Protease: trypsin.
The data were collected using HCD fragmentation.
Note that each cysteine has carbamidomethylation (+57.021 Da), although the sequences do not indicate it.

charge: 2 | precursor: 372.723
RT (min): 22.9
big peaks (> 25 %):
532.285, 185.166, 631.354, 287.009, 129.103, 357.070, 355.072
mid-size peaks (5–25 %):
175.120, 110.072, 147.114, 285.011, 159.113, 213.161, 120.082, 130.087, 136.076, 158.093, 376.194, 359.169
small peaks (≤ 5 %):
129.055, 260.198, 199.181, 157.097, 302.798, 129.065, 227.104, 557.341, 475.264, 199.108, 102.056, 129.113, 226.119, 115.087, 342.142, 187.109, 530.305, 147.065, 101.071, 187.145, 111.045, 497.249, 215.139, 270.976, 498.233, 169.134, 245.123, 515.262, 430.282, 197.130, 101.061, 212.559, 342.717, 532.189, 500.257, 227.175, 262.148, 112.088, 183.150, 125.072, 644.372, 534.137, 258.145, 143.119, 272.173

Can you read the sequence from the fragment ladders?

The neutral mass is 743.431 Da for the 2+ precursor at m/z 372.723.

y ladder as read from the C-terminus, with water plus a proton (19.018) as the base:
y1 175.120: +156.102 = R
y3 376.194: +201.074 = maybe N + S; order not shown
y4 475.264: +99.070 = V
y5 532.285: +57.021 = G
y6 631.354: +99.069 = V
Final y -> MH+: 113.08 = L/I

These singly charged ions give only part of the sequence: LVGV[gap 201.074]R. Leu and Ile weigh the same, so both are written L.

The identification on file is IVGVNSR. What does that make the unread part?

Gap 201.074 -> NS (201.075)
Peptide mass: 743.429 Da (calculated).

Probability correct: 99%
Peak assignments: imm(R-NH3) 112.088, internal-VG-CO 129.103, imm(R) 129.113, internal-VG 157.097, y1-NH3 158.093, y1 175.120, a2 185.166, b2 213.161, y2-NH3 245.123, y3-NH3 359.169, y3 376.194, y4 475.264, y5-NH3 515.262, y5 532.285, y6 631.354